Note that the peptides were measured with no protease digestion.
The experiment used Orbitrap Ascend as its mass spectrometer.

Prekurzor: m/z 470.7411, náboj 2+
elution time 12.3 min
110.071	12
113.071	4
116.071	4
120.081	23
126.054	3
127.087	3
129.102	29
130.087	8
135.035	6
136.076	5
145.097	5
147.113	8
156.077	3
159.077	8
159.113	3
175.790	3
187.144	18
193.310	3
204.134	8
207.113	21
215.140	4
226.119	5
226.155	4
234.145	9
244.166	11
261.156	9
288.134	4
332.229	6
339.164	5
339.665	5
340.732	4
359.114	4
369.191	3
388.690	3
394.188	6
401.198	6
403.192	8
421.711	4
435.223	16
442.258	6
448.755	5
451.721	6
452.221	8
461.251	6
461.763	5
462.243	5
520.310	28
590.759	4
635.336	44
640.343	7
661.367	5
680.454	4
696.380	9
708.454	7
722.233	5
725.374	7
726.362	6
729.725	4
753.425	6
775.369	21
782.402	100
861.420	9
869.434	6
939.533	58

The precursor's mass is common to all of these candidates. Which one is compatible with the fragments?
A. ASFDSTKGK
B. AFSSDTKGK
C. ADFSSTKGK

ASFDSTKGK, candidate A.

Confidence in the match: high
Annotation: 120.081 = imm F, 129.102 = y1-H2O, 130.087 = y1-NH3, 147.113 = y1, 159.077 = b2, 204.134 = y2, 288.134 = b3-H2O, 332.229 = y3, 435.223 = y8++, 520.310 = y5, 635.336 = y6, 782.402 = y7, 869.434 = y8